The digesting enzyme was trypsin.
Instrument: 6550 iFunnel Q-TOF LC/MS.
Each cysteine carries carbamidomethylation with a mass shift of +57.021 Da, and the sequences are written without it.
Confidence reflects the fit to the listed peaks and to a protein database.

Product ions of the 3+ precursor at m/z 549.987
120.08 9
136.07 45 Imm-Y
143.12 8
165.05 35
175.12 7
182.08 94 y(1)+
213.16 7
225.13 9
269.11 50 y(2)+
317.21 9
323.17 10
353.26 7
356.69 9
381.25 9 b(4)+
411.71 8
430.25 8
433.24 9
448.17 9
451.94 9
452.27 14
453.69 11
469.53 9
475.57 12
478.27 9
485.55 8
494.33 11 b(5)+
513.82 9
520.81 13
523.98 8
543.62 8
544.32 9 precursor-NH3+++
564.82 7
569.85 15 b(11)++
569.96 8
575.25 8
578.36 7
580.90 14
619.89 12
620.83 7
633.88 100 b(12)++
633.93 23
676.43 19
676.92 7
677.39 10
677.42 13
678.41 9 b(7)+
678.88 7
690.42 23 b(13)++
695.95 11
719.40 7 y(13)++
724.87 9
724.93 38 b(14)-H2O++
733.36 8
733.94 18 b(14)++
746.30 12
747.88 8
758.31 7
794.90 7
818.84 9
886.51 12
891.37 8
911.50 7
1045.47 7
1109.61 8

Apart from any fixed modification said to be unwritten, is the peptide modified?
No, nothing to report.

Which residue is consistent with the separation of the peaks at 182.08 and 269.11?
The gap comes to 87.03. The residue that fits is serine (S), residue mass 87.03.

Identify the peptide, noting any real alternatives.
IPGLLSPHPLLQLSY [high]

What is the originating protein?
Fatty acid synthase (FASN, P49327), residues 1256 to 1270.

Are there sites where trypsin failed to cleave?
No site was missed.